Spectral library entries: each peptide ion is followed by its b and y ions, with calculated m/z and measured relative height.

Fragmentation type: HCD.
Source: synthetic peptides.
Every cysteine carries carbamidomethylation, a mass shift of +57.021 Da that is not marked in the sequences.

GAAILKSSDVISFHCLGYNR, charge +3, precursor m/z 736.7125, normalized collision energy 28
129.066 4 b_2
175.119 13 y_1
200.103 45 b_3
289.162 3 y_2
313.187 63 b_4
426.271 22 b_5
452.225 2 y_3
460.214 34 y_7^2
509.247 23 y_4
533.748 11 y_8^2
571.824 2 b_12^2
577.264 22 y_9^2
622.331 26 y_5
633.806 10 y_10^2
641.398 8 b_7
683.340 30 y_11^2
713.888 16 b_14^2
740.854 7 y_12^2
782.361 58 y_6
784.370 19 y_13^2
827.886 93 y_14^2
843.457 23 b_9
850.445 11 b_16^2
878.956 3 b_17^2
891.933 100 y_15^2
919.420 49 y_7
942.525 20 b_10
948.475 85 y_16^2
1005.017 9 y_17^2
1040.536 4 y_18^2
1055.609 7 b_11
1066.489 12 y_8
1153.521 32 y_9
1266.605 9 y_10
1289.710 8 b_13
1654.764 2 y_14

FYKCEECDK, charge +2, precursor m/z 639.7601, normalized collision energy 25
147.113 12 y_1
262.140 6 y_2
311.139 22 b_2
422.170 13 y_3
439.234 6 b_3
484.694 100 y_7^2
551.213 10 y_4
566.226 45 y_8^2
599.265 9 b_4
680.256 15 y_5
728.307 5 b_5
840.286 75 y_6
857.350 8 b_6
968.381 60 y_7
1017.380 3 b_7
1131.445 5 y_8
1132.407 13 b_8

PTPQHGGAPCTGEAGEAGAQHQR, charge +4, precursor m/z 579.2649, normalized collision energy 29
175.119 4 y_1
199.108 38 b_2
220.622 2 y_3^2
281.143 5 b_5^2
284.651 1 y_4^2
303.178 7 y_2
309.653 2 b_6^2
320.170 2 y_5^2
338.164 5 b_7^2
348.680 8 y_6^2
373.683 24 b_8^2
384.199 15 y_7^2
422.209 3 b_9^2
424.219 1 b_4
437.873 3 y_13^3
440.236 8 y_3
448.720 3 y_8^2
477.231 11 y_9^2
491.216 1 y_14^3
502.224 11 b_10^2
512.750 21 y_10^2
523.567 72 y_15^3
547.246 6 y_16^3
552.748 7 b_11^2
561.278 4 b_5
568.295 10 y_4
577.271 8 y_11^2
581.259 4 b_12^2
605.782 28 y_12^2
630.947 12 y_19^3
639.332 5 y_5
645.780 12 b_13^2
656.305 27 y_13^2
671.294 2 b_21^3
681.299 6 b_14^2
696.354 25 y_6
705.984 100 y_21^3
709.810 6 b_15^2
736.321 12 y_14^2
739.667 17 y_22^3
746.358 31 b_8
767.391 12 y_7
774.331 7 b_16^2
784.847 34 y_15^2
820.366 2 y_16^2
838.360 2 b_18^2
848.876 3 y_17^2
877.387 10 y_18^2
896.433 2 y_8
945.917 8 y_19^2
953.455 9 y_9
1024.492 4 y_10

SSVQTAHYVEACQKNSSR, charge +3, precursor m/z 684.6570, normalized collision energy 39
175.071 45 b_2
175.119 43 y_1
262.151 13 y_2
274.140 14 b_3
349.183 35 y_3
440.209 10 y_7^2
463.226 99 y_4
475.727 16 y_8^2
540.249 14 y_9^2
574.283 16 b_6
589.783 10 y_10^2
591.321 74 y_5
671.314 23 y_11^2
711.342 17 b_7
719.379 48 y_6
731.325 12 b_13^2
739.844 31 y_12^2
775.362 14 y_13^2
825.886 11 y_14^2
874.405 11 b_8
879.410 54 y_7
950.447 81 y_8
973.474 6 b_9
1079.490 98 y_9
1102.516 10 b_10
1178.558 100 y_10
1341.622 80 y_11
1478.681 10 y_12